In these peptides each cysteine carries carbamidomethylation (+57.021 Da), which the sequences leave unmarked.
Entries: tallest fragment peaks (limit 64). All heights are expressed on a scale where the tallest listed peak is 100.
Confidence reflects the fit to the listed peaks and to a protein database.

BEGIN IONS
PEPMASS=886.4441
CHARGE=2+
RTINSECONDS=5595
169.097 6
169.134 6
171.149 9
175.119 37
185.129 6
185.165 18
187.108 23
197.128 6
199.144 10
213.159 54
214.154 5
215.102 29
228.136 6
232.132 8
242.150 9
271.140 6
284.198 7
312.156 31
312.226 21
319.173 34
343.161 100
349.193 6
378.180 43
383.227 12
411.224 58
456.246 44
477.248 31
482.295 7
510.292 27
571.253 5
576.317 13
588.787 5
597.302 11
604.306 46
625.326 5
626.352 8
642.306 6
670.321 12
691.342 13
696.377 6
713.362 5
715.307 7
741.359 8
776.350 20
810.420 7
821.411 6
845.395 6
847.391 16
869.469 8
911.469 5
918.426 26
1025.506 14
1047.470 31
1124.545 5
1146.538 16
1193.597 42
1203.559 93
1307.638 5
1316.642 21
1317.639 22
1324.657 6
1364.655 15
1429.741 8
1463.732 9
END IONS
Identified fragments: 343.161: b_3; 1203.559: y_13; 604.306: y_6; 456.246: b_4; 175.119: y_1; 319.173: y_3; 1047.470: y_11; 215.102: b_2; 918.426: y_10; 187.108: a_2; 1317.639: y_14 M+1; 1316.642: y_14; 776.350: y_8; 1146.538: y_12; 847.391: y_9; 242.150: internal QL; 626.352: b_6; 284.198: internal LIG; 228.136: internal VQ; 214.154: internal QL-28
Sequences that fit:
1. DVQLIGVEAAGDGLDSGR (99%)
Modified residues: none | Elemental formula: C73H122N22O29 | Calculated mass: 1770.8748 Da | Matched intensity: 50% | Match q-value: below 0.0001 | From protein: Tryptophan synthase beta chain (trpB, Q1LKI2) | Location: 262-279 | Observed mass: 1770.874 Da | Residues the ladder does not order: D1-V2, G11-D12, G13-D15, S16-G17

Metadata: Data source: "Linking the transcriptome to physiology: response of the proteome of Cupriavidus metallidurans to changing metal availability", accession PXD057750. Species sampled: Cupriavidus metallidurans CH34. The digesting enzyme was trypsin. Setup: Orbitrap Exploris 480, HCD.